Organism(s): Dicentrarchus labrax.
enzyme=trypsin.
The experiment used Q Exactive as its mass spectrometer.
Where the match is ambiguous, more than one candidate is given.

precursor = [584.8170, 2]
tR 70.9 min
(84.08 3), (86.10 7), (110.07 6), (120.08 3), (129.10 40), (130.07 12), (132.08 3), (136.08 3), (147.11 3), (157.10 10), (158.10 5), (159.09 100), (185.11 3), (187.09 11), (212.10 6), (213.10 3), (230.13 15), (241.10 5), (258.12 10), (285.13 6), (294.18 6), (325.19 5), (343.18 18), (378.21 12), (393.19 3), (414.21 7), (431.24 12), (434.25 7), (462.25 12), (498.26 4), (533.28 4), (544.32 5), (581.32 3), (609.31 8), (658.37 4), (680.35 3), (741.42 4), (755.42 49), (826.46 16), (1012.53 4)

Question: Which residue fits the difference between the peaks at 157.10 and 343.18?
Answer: Here the gap is 186.08, a match for tryptophan (W) with its residue mass of 186.08.

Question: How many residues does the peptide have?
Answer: A total of 10 residues.

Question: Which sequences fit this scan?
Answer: GVWAPNLHFK 99%

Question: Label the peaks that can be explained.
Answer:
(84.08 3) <immonium K-17>, (86.10 7) <immonium L/I>, (110.07 6) <immonium H>, (120.08 3) <immonium F>, (129.10 40) <a(2)>, (130.07 12) <?>, (132.08 3) <?>, (136.08 3) <?>, (147.11 3) <y(1)>, (157.10 10) <b(2)>, (158.10 5) <?>, (159.09 100) <immonium W>, (185.11 3) <?>, (187.09 11) <?>, (212.10 6) <internal PN>, (213.10 3) <?>, (230.13 15) <internal WA-28>, (241.10 5) <?>, (258.12 10) <internal WA>, (285.13 6) <internal HF>, (294.18 6) <y(2)>, (325.19 5) <internal PNL>, (343.18 18) <b(3)>, (378.21 12) <y(6)^2>, (393.19 3) <?>, (414.21 7) <b(4)>, (431.24 12) <y(3)>, (434.25 7) <?>, (462.25 12) <internal PNLH>, (498.26 4) <y(8)-17^2>, (533.28 4) <?>, (544.32 5) <y(4)>, (581.32 3) <?>, (609.31 8) <internal PNLHF>, (658.37 4) <y(5)>, (680.35 3) <?>, (741.42 4) <?>, (755.42 49) <y(6)>, (826.46 16) <y(7)>, (1012.53 4) <y(8)>

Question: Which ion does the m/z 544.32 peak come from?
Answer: Peak m/z 544.32 -> y(4): the last 4 residues (LHFK), charge 1+.